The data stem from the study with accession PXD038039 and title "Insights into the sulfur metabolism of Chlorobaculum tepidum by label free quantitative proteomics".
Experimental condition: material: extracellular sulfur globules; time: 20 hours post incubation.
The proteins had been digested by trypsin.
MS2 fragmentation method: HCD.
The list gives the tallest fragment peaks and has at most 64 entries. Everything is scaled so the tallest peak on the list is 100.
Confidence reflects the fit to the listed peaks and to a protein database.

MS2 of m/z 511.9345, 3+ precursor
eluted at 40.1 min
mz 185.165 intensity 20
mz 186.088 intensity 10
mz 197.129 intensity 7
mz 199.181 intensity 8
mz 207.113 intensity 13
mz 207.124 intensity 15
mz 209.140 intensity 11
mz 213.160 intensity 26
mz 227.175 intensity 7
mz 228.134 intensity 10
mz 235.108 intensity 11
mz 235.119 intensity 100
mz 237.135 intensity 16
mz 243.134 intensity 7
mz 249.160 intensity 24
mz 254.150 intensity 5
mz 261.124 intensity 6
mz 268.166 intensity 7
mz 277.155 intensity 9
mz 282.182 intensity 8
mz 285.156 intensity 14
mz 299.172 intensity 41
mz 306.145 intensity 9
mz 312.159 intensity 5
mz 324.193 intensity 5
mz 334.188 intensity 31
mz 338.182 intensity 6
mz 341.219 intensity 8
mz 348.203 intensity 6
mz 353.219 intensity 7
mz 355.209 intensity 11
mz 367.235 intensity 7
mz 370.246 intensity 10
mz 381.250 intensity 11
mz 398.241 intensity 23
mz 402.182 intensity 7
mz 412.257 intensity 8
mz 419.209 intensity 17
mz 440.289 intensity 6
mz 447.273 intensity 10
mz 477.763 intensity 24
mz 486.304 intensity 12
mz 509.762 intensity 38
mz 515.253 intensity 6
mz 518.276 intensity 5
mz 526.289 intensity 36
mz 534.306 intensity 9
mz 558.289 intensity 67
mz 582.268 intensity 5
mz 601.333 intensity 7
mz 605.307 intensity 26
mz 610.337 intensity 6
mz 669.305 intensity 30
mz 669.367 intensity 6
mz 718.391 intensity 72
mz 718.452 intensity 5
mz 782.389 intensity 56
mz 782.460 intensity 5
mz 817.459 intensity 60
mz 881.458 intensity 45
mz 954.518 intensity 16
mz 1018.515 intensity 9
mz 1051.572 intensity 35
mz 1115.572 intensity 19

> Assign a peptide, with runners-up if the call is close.
  AAYLPHVLSYPM[+15.9949]R 99%

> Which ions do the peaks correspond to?
718.391: y6-CH4SO, 817.459: y7-CH4SO, 782.389: y6, 881.458: y7, 509.762: y8^2, 1051.572: y9-CH4SO, 334.188: int. PHV, 669.305: y5, 605.307: y5-CH4SO, 477.763: y8-CH4SO^2, 419.209: y3, 954.518: y8-CH4SO, 355.209: y3-CH4SO, 447.273: int. LPHV, 306.145: b3, 1018.515: y8, 534.306: int. PHVLS, 402.182: y3-NH3, 348.203: int. LPH, 582.268: y4, 518.276: y4-CH4SO

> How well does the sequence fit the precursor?
The error is +0.5 ppm relative to the theoretical m/z of 511.9343.

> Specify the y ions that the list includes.
y3, y4, y5, y6, y7 and y8.

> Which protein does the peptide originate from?
Heterodisulfide reductase, subunit A (hdrA-1, Q8KE26), residues 132 to 144.

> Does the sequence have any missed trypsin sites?
None.